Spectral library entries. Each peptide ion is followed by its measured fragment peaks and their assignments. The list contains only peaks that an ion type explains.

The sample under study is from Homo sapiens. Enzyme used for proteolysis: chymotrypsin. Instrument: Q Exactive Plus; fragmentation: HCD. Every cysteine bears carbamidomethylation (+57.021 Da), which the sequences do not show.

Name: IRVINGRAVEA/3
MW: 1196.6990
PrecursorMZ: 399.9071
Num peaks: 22
102.06 24 immonium E
171.11 3 internal AV
201.09 36 y2-H2O
253.17 17 b2-NH3
270.19 15 b2
341.26 10 a3
352.23 2 b3-NH3
369.26 15 b3
384.23 3 internal GRAV
396.75 6 b7-NH3(2+)
405.26 45 b7(2+)
432.26 9 b8-NH3(2+)
440.78 41 b8(2+)
481.80 5 b9-NH3(2+)
490.31 73 b9(2+)
546.32 6 b10-NH3(2+)
554.83 100 b10(2+)
602.32 5 y6
653.41 2 b6
698.36 5 y7-H2O
716.37 5 y7
863.51 5 b8-NH3
ID confidence: 0.99